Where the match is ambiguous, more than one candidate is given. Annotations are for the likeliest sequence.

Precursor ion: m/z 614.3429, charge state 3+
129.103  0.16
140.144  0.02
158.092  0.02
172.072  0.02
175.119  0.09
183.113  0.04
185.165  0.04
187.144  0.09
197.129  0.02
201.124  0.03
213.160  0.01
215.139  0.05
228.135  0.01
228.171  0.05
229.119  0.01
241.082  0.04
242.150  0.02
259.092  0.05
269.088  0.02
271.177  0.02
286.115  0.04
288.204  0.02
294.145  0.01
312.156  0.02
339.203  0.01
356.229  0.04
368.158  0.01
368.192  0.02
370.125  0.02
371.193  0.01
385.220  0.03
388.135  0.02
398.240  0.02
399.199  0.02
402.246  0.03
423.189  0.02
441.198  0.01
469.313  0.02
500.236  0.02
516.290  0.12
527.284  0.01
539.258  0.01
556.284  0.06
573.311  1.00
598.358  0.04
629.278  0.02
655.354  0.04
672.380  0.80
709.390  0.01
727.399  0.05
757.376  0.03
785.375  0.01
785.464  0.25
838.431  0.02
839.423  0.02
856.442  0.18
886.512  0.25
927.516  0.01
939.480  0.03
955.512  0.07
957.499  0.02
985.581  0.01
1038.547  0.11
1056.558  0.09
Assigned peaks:
y1+	175.12
y2+	288.20
y3+	402.25
y4+	516.29
y5+	573.31
y6+	672.38
y7+	785.46
y8+	886.51
y9+	985.58
b2+	228.17
b3+	356.23
b4+	469.31
b5+	598.36
b6+	727.40
b7+	856.44
b8+	955.51
b9+	1056.56
y1-NH3+	158.09
y2-NH3+	271.18
y3-NH3+	385.22
y5-NH3+	556.28
y6-NH3+	655.35
b3-NH3+	339.20
b6-H2O+	709.39
b7-H2O+	838.43
b7-NH3+	839.42
b9-H2O+	1038.55
a8+	927.52
int(GN)	172.07
int(VT-H2O)	183.11
int(LV-CO)	185.17
int(TL-CO)	187.14
int(TL-H2O)	197.13
int(VT)	201.12
int(LV)	213.16
int(TL)	215.14
int(NL)	228.14
int(EV)	229.12
int(EE-H2O)	241.08
int(QL)	242.15
int(EE)	259.09
int(GNN)	286.12
int(EEE-H2O)	370.13
int(QLE)	371.19
int(EEE)	388.14
int(GNNL)	399.20
int(QLEE)	500.24
Rank 1: VKQLEEEVTLVGNNLR
Certainty: near certain, 98%
Modifications: none | Monoisotopic mass: 1840.0054 Da | Precursor mass error: +0.8 ppm | Intensity explained: 90% | Cleavages seen: 14 of 15 | Protein: Tropomyosin (A0A913Y901) | Protein positions: 148-163 | Protein's organism: Exaiptasia diaphana

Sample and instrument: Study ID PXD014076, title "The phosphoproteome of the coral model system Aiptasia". In terms of species, the sample is from Exaiptasia diaphana. Experimental condition: material: whole anemones; extract: TiO2 phosphopeptide enrichment after high pH fractionation. Cleavage enzyme: trypsin. Fragments with a clear isotope pattern were recalculated as singly charged ions.